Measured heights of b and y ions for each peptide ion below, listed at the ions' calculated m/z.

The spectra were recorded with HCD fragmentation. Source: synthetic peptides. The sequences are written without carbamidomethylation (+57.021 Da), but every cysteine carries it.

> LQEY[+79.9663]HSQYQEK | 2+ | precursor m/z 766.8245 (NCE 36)
147.113	66	y1
242.150	100	b2
276.155	57	y2
371.193	43	b3
404.214	21	y3
460.217	18	y7++
483.689	7	b7++
567.277	63	y4
581.732	18	y8++
614.222	19	b4
646.253	20	y9++
695.336	25	y5
751.281	32	b5
782.368	93	y6
838.313	17	b6
919.427	69	y7
966.372	35	b7
1129.435	34	b8
1162.456	35	y8
1257.494	22	b9
1291.499	39	y9
1386.536	6	b10

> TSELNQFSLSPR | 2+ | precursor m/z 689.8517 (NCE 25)
175.119	2	y1
189.087	16	b2
272.172	39	y2
318.130	39	b3
359.204	60	y3
417.727	1	y7++
431.214	19	b4
472.288	18	y4
474.749	4	y8++
531.291	6	y9++
545.257	10	b5
559.320	61	y5
595.812	8	y10++
639.328	4	y11++
673.315	12	b6
706.388	75	y6
820.384	9	b7
834.447	49	y7
907.416	2	b8
948.490	100	y8
1020.500	5	b9
1061.574	43	y9
1107.532	3	b10
1190.616	19	y10

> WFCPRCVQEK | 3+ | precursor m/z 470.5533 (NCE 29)
147.113	11	y1
276.155	6	y2
458.737	20	y7++
538.752	40	y8++
612.287	100	y9++
632.273	3	b9++
663.313	2	y5
916.467	13	y7

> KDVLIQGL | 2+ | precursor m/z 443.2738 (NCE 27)
132.102	60	y1
189.123	96	y2
244.129	18	b2
285.186	6	b5++
317.182	31	y3
343.198	19	b3
349.216	12	b6++
377.727	10	b7++
430.266	8	y4
456.282	67	b4
543.350	2	y5
569.366	100	b5
697.424	56	b6
754.446	37	b7

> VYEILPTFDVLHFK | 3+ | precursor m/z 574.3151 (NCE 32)
147.113	7	y1
263.139	34	b2
294.181	14	y2
392.182	19	b3
431.240	23	y3
453.248	4	y7++
503.771	4	y8++
505.266	11	b4
544.324	17	y4
552.298	92	y9++
608.840	16	y10++
618.350	4	b5
643.393	17	y5
758.420	25	y6
905.488	30	y7
1006.536	26	y8
1103.588	100	y9
1216.672	11	y10
1329.757	1	y11

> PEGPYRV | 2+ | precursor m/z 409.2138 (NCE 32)
118.086	2	y1
227.103	17	b2
267.655	2	y4++
274.187	3	y2
284.124	4	b3
350.674	3	b6++
437.251	3	y3
534.303	10	y4
591.325	100	y5
720.367	76	y6

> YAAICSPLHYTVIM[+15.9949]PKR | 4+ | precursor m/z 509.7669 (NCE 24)
175.119	1	y1
235.108	47	b2
306.145	15	b3
330.697	2	y5++
387.546	1	y9+++
400.267	4	y3
419.229	2	b4
457.592	3	y11+++
486.603	5	y12+++
512.286	3	y8++
539.946	50	y13+++
547.302	3	y4
577.641	35	y14+++
580.816	3	y9++
601.320	100	y15+++
624.999	30	y16+++
660.386	2	y5
685.884	16	y11++
729.400	24	y12++
759.455	1	y6
809.416	55	y13++
860.502	1	y7
865.958	4	y14++

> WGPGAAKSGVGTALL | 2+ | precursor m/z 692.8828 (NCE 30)
132.102	34	y1
244.108	31	b2
245.186	100	y2
341.161	7	b3
398.182	10	b4
469.219	36	b5
535.275	23	b12++
540.257	34	b6
570.793	42	b13++
571.332	42	y13++
599.843	7	y14++
627.336	21	b14++
668.352	20	b7
717.414	8	y8
845.509	8	y9
911.473	20	b10
916.546	20	y10
968.495	13	b11
987.583	7	y11
1044.605	13	y12
1069.542	19	b12
1140.580	67	b13
1198.679	18	y14
1253.664	7	b14

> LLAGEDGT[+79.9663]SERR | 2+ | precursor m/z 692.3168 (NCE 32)
175.119	44	y1
227.175	100	b2
298.213	18	b3
331.220	48	y2
355.234	3	b4
393.169	8	y6++
450.682	5	y7++
460.263	8	y3
484.277	8	b5
543.714	20	y9++
547.295	42	y4
579.233	60	y10++
599.304	32	b6
635.775	30	y11++
728.309	6	y5
785.330	34	y6
900.357	11	y7
1086.421	16	y9
1157.458	34	y10

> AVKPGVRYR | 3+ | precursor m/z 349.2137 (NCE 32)
171.113	2	b2
175.119	8	y1
325.690	3	y5++
338.182	3	y2
374.217	100	y6++
438.264	38	y7++
487.798	6	y8++
494.283	2	y3
650.373	4	y5
747.426	13	y6

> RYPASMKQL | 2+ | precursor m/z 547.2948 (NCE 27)
260.160	24	y2
388.255	10	y3
481.747	67	b8++
575.294	10	b5
706.334	38	b6
834.429	100	b7